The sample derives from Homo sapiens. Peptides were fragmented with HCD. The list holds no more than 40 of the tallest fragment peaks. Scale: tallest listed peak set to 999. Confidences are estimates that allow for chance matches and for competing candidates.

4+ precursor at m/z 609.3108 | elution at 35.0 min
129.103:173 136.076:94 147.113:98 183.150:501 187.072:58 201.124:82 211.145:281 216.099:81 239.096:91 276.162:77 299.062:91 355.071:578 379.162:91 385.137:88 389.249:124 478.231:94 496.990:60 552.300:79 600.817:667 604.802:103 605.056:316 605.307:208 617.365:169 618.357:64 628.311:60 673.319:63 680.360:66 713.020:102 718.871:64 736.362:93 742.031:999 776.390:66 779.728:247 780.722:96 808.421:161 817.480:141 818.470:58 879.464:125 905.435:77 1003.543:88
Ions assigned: {"147.113": "y_1 +K", "552.300": "y_4 +YLE", "680.360": "y_5 +Q", "808.421": "y_6 +Q", "879.464": "y_7 +A", "718.871": "y_12^2", "776.390": "y_13^2 +D", "905.435": "y_15^2 +EE", "713.020": "y_19^3", "742.031": "y_20^3 +S", "779.728": "y_21^3 +L", "211.145": "b_2 +PL", "628.311": "b_18^3", "129.103": "y_1-H2O", "183.150": "a_2", "604.802": "prec-H2O^4", "605.056": "prec-NH3^4", "201.124": "internal-LS", "216.099": "internal-SGA", "136.076": "Y immonium", "605.307": "prec-NH3^4 isotope"}
Best hit: PLSGAAKEEDSNKDLAQQYLEK (0.99)
Mods: none
Calculated monoisotopic mass: 2433.2023 Da
Mass error: +4.8 ppm
Matched intensity: 59%
From protein: Stromelysin-2 (MMP10, P09238)
Measured neutral mass: 2433.214 Da
Order not fixed by the main ion series: G4-K7, S11-L15, Y19-E21